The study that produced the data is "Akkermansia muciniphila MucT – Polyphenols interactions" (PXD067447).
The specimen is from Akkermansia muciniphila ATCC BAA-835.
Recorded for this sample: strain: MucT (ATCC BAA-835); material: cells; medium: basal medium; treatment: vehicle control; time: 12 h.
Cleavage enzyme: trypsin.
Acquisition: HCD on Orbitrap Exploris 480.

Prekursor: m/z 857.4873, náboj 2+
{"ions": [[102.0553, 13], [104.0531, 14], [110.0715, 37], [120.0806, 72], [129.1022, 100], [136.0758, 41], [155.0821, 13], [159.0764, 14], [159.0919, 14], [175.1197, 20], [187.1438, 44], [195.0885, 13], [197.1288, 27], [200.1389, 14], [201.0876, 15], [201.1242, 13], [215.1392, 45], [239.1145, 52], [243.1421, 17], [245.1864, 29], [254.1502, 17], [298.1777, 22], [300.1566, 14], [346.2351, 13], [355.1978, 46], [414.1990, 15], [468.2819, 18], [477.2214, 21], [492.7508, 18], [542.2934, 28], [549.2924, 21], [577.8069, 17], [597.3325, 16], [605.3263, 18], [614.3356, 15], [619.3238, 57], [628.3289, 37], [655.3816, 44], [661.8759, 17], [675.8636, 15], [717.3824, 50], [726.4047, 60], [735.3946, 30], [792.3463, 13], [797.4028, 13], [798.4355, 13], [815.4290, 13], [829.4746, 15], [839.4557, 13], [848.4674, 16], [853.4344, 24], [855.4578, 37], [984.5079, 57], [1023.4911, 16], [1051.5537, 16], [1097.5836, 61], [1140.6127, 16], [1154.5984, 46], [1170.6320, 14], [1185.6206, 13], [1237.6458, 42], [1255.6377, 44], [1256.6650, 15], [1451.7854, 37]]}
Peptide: ADINKIAEELGTLTIL
Confidence: 0.99
Also possible: none
Elemental formula: C76H132N18O26; Monoisotopic mass: 1712.9560 Da; Share of listed intensity explained: 51%; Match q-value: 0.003; From protein: Large ribosomal subunit protein bL12 (rplL, B2UQY3); Protein's organism: Akkermansia muciniphila; Peptide ends: one end was not made by the enzyme
Explained peaks:
ion	m/z
y2	245.1864
y3	346.2351
b3	300.1566
b4	414.1990
b5	542.2934
b6	655.3816
b7	726.4047
b8	855.4578
b9	984.5079
b9²⁺	492.7508
b10	1097.5836
b10²⁺	549.2924
b11	1154.5984
b11²⁺	577.8069
b12	1255.6377
b12²⁺	628.3289
b14²⁺	735.3946
b12-H2O	1237.6458
b12-H2O²⁺	619.3238
b13-H2O²⁺	675.8636
b14-H2O	1451.7854
a2	159.0764
precursor-H2O²⁺	848.4674
internal TL-CO	187.1438
internal TL-H2O	197.1288
internal AE	201.0876
internal TL	215.1392
immonium E	102.0553